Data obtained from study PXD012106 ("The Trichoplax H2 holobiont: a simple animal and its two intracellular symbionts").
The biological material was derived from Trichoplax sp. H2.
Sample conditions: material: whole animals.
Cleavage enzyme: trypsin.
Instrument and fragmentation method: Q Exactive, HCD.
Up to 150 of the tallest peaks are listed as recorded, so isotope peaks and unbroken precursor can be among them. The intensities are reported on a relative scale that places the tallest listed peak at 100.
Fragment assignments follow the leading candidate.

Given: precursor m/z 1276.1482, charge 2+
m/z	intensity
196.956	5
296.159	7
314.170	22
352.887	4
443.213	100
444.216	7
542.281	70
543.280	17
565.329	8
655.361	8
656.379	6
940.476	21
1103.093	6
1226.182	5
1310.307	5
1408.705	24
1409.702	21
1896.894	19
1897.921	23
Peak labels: {"296.16": "b3-H2O", "314.17": "b3", "443.21": "b4", "444.22": "b4 M+1", "542.28": "b5", "543.28": "b5 M+1", "565.33": "y5", "655.36": "b6", "940.48": "y8", "1408.71": "y12", "1409.70": "y12 M+1", "1896.89": "y16"}
Assignment: [Acetyl]-ASIEVLPDLYPEIEPYDTGFLK - 90%
Monoisotopic mass: 2550.2781 Da; Precursor error: +1.5 ppm; Matched intensity: 86%; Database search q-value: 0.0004; Neutral mass: 2550.282 Da; Residues the ladder does not order: A1-I3, P7-Y10, P11-E14, P15-D17, T18-K22